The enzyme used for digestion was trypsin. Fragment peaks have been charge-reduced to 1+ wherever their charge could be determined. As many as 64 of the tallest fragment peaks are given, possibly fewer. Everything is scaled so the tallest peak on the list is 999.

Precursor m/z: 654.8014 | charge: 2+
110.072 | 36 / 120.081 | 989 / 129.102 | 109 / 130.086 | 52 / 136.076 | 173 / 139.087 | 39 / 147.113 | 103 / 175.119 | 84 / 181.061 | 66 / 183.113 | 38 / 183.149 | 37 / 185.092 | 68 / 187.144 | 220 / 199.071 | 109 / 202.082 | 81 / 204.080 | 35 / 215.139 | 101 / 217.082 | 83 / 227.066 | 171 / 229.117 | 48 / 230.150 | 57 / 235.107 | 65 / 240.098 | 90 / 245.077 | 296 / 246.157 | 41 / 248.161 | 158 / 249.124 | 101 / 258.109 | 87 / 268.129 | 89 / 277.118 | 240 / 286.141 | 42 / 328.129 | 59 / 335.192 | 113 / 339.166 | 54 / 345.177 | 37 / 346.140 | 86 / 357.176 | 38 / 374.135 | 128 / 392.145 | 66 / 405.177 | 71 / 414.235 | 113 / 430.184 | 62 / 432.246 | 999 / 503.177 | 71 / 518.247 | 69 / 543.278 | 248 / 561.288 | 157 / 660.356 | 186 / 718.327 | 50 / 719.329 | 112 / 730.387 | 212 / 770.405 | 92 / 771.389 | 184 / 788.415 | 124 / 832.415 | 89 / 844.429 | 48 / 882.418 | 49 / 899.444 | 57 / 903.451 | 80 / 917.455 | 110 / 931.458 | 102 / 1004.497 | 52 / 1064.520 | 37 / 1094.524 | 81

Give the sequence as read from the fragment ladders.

From precursor m/z 654.8014 and charge 2+, the neutral mass comes to 1307.588 Da.

For the y series, read from the C-terminus and start from water plus a proton (19.018):
y1 147.113: +128.095 = K
y2 248.161: +101.048 = T
y3 335.192: +87.031 = S
y4 432.246: +97.054 = P
y5 561.288: +129.042 = E
y6 660.356: +99.068 = V
y7 788.415: +128.059 = Q
y8 917.455: +129.040 = E
y9 1064.520: +147.065 = F
Step from the last y ion to MH+: 244.08 = a gap (could be D + E, or M(+15.99) + P, in either order)

b ladder from the N-terminus, baseline proton = 1.007:
b2 245.077: +244.070 = a gap (could be D + E, or M(+15.99) + P, in either order)
b3 392.145: +147.068 = F

These singly charged ions give only part of the sequence: [244.070 Da]FEQVEPSTK.

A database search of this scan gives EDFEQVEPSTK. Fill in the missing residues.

244.070 = ED (calculated 244.070)
Its calculated mass is 1307.588 Da, and the precursor gives 1307.588.

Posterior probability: 99%
What each peak is: 120.08 imm(F), 129.10 y1-H2O, 130.09 y1-NH3, 147.11 y1, 185.09 internal-PS, 217.08 a2, 227.07 b2-H2O, 229.12 internal-VE, 230.15 y2-H2O, 240.10 internal-EQ-H2O, 245.08 b2, 248.16 y2, 249.12 internal-FE-CO, 258.11 internal-EQ, 268.13 internal-PST-H2O, 277.12 internal-FE, 286.14 internal-PST, 335.19 y3, 339.17 internal-EQV-H2O, 357.18 internal-EQV, 374.14 b3-H2O, 392.15 b3, 405.18 internal-FEQ, 414.24 y4-H2O, 432.25 y4, 503.18 b4-H2O, 543.28 y5-H2O, 561.29 y5, 660.36 y6, 770.41 y7-H2O, 771.39 y7-NH3, 788.42 y7, 899.44 y8-H2O, 917.46 y8, 1064.52 y9